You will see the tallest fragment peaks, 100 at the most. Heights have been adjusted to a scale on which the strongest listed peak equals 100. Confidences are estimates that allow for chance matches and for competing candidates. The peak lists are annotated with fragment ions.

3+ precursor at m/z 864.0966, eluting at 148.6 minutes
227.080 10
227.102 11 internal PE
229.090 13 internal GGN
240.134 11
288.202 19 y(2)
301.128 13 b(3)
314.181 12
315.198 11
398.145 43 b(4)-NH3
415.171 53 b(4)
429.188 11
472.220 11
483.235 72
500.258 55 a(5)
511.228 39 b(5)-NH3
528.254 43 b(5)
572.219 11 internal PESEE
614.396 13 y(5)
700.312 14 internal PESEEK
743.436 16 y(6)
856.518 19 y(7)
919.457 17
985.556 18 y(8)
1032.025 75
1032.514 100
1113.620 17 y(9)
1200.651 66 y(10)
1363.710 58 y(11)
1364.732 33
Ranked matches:
* WGGNIPESEEKYSQELEQVVLR (99%)
Calculated mass: 2589.2711 Da
Error: -1.2 ppm
Cleavages seen: 11 of 21
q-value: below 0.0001
Protein match: Retrograde regulation protein 2 (RTG2, P32608)
Location: 443-464
Organism: Saccharomyces cerevisiae

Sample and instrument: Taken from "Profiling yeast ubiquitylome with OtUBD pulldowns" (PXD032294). The sample was sourced from Saccharomyces cerevisiae. The sample: material: whole cell lysate, affinity pulldown eluate; medium: YPD; time: mid-exponential phase. Proteolytic enzyme: trypsin. The mass spectrometer used for acquisition was Q Exactive.